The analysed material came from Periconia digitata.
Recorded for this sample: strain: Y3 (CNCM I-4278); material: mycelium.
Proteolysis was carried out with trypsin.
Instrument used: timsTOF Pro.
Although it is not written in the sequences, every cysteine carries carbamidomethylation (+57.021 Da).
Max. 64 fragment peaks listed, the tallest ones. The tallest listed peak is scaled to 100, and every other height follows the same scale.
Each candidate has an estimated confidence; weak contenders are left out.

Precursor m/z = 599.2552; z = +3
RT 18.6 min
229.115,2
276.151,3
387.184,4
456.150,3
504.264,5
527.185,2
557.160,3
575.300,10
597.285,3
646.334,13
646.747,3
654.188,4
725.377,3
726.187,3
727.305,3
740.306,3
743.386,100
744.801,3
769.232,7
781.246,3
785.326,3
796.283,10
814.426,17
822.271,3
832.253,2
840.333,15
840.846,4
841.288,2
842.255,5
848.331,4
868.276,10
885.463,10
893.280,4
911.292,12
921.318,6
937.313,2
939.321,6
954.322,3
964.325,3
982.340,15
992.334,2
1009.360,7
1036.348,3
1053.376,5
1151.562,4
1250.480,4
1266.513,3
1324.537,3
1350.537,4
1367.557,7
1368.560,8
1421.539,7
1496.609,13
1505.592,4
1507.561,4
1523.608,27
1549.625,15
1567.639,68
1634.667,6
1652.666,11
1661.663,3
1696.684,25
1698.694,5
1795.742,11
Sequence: VEAETDAAAAAPAAVEEK plus an iron(III) ion in place of three protons (+52.911 Da), site not determined
Estimated confidence: probable, 90%
Source protein: PH domain-containing protein (PDIGIT_LOCUS1095, A0A9W4U303); Position in protein: 51-68; Species: Periconia digitata; Measured neutral mass: 1794.744 Da
Ions assigned: 743.386 is y7 | 1567.639 is y16 | 1696.684 is y17 | 814.426 is y8 | 840.333 is y17-NH3^2 | 982.340 is b10 | 1549.625 is y16-H2O | 646.334 is y6 | 1496.609 is y15 | 911.292 is b9 | 1795.742 is precursor | 885.463 is y9 | 575.300 is y5 | 1368.560 is y14 isotope | 1367.557 is y14 | 1053.376 is b11 | 504.264 is y4 | 893.280 is b9-H2O | 387.184 is y3-H2O | 1350.537 is y14-NH3 | 276.151 is y2 | 597.285 is PAAVEE internal | 725.377 is y7-H2O | 1266.513 is y13 | 964.325 is b10-H2O | 229.115 is b2